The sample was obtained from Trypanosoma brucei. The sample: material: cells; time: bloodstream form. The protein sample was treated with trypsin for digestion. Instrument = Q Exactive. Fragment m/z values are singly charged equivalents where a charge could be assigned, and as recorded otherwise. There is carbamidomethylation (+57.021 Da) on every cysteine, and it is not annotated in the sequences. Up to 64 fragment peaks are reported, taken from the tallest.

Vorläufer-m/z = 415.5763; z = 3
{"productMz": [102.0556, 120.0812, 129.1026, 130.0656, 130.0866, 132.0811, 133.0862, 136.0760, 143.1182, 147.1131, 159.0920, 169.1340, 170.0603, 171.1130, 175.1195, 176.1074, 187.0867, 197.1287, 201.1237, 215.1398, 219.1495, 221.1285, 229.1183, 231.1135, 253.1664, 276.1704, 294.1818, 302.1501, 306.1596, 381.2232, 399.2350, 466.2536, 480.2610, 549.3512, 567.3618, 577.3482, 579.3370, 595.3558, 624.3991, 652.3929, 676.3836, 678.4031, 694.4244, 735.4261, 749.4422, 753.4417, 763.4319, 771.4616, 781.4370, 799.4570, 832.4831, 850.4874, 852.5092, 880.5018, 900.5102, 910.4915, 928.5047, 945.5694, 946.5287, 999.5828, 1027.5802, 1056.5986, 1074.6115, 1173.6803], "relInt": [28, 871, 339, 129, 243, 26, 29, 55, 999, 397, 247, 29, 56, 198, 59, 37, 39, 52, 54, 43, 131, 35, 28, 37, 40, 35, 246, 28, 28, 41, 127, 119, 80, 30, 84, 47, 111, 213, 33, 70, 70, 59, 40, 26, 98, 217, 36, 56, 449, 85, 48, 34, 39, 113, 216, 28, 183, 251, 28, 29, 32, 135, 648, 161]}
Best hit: AVELRPVWFK
Estimated confidence: confident, 99%
Modified residues: none
Calculated monoisotopic mass: 1243.7077 Da
Precursor mass error: -0.5 ppm
Backbone bonds with an ion: 8 of 9
Protein: Uncharacterized protein (10C8.240, Q587H1)
Residues: 200-209
Taxon: Trypanosoma brucei
Order not shown by the fragments: P6-V7
Interpreted peaks:
143.1182  a2
120.0812  imm(F)
1074.6115  y8
147.1131  y1
129.1026  y1-H2O
945.5694  y7
159.0920  imm(W)
294.1818  y2
130.0866  y1-NH3
171.1130  b2
1173.6803  y9
1056.5986  y8-H2O
399.2350  internal ELR
480.2610  y3
676.3836  y5
201.1237  internal VE-CO
197.1287  internal PV
832.4831  y6
381.2232  internal ELR-H2O
276.1704  b5-H2O++
169.1340  internal PV-CO
229.1183  internal VE
102.0556  imm(E)